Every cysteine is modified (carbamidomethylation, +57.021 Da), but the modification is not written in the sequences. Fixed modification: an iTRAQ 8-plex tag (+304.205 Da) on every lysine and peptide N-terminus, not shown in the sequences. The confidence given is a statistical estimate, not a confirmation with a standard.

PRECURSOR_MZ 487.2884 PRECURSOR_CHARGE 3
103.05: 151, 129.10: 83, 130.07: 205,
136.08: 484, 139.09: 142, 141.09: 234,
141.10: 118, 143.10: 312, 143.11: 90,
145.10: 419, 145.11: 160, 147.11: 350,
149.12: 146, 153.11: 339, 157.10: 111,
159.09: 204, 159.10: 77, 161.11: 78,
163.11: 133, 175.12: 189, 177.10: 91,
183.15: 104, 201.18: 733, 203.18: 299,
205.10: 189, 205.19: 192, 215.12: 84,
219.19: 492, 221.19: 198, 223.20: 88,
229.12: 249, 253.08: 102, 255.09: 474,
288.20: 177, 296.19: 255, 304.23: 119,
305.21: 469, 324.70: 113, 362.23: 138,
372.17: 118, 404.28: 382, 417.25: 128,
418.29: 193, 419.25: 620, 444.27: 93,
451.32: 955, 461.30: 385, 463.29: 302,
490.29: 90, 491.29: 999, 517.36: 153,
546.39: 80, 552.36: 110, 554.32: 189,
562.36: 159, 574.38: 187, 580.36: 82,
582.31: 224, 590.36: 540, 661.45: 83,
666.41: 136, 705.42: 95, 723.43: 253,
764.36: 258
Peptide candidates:
#1 WVFGGGTK [0.99]
Elemental formula: C55[13C]14H106N16[15N]2O16
Theoretical neutral mass: 1458.8445 Da
Error: -0.7 ppm
Cleavages seen: 6 of 7
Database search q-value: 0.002
Observed mass: 1458.843 Da
Stretches of unproven order: none
Ion assignments:
y_1 451.32
y_2 552.36
y_4 666.41
y_5 723.43
b_1 491.29
b_2 590.36
y_3-18(2+) 296.19
y_4-18(2+) 324.70
y_5-18 705.42
a_1 463.29
a_2 562.36
Imm-W 159.09
intact tag 305.21

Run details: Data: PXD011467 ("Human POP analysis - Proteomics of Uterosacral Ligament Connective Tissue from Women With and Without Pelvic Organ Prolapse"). Sample organism: Homo sapiens. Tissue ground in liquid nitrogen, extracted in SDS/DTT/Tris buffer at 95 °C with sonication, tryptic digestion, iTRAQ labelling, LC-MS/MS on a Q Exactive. Digested with trypsin. Instrument used: Q Exactive.